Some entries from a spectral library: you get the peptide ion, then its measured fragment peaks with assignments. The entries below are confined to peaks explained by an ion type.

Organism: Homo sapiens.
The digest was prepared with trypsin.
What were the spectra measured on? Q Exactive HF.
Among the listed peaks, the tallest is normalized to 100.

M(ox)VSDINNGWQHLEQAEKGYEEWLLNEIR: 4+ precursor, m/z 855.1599
110.072	7	imm(H)
136.076	6	imm(Y)
159.092	11	imm(W)
175.118	11	y1
183.113	8	b2-CH4SO
203.067	2	int(SD)
219.116	100	a2
247.111	24	b2
270.144	2	b3-CH4SO
286.115	2	int(NNG)
288.202	17	y2
334.144	5	b3
449.167	5	b4
514.263	2	y4-NH3
531.287	16	y4
644.372	25	y5
757.455	19	y6
775.403	8	y12^2
930.961	3	y15-NH3^2
943.538	16	y7
994.977	2	y16-H2O^2
1003.991	3	y16^2
1004.485	6	y16^2 13C
1028.819	2	y25^3
1057.841	6	y26^3
1072.578	17	y8
1129.070	8	y18^2
1184.095	2	y19-H2O^2
1201.620	12	y9
1314.639	3	y21^2
1315.134	6	y21^2 13C
1364.670	7	y10
1421.706	22	y11
Confidence: very strong

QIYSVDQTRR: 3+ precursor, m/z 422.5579
101.071	5	a1
112.087	7	imm(R-NH3)
136.076	100	imm(Y)
159.113	16	int(SV-CO)
175.119	40	y1
187.108	4	int(SV)
214.155	20	a2
223.108	5	int(YS-CO)
224.139	12	b2-H2O
251.102	5	int(YS)
271.661	6	y4-H2O^2
272.153	6	y4-NH3^2
280.666	57	y4^2
338.179	6	y5^2
387.714	21	y6^2
405.214	28	b3
416.552	21	parent-H2O^3
431.230	80	y7^2
503.754	17	y8-H2O^2
512.763	77	y8^2
543.301	6	y4-NH3
658.328	15	y5-NH3
844.430	6	y7-NH3
Confidence: very strong

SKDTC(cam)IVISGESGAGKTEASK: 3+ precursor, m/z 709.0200
129.103	100	y1-H2O
130.087	9	y1-NH3
147.113	19	y1
216.133	15	b2
234.144	8	y2
288.117	10	int(EAS)
535.274	13	y5
705.322	21	b6
720.387	17	y7
804.388	37	b7
848.448	36	y9
935.468	15	y10
955.464	12	y19^2
1208.570	41	y13
Confidence: very strong

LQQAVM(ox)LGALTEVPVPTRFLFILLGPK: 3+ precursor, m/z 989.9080
101.071	13	imm(Q)
129.102	13	y1-H2O
130.088	8	y1-NH3
225.122	11	b2-NH3
242.149	77	b2
244.165	33	y2
247.108	7	int(VM(ox))
261.126	8	int(M(ox)L)
299.172	13	int(QAV)
301.186	45	y3
326.172	7	int(EVP)
370.208	14	b3
414.272	18	y4
527.356	14	y5
799.495	31	y14^2
849.020	36	y15^2
964.072	32	y17^2
1020.616	18	y18^2
1056.122	13	y19^2
1084.651	100	y20^2
1141.187	52	y21^2
1597.975	30	y14
Confidence: very strong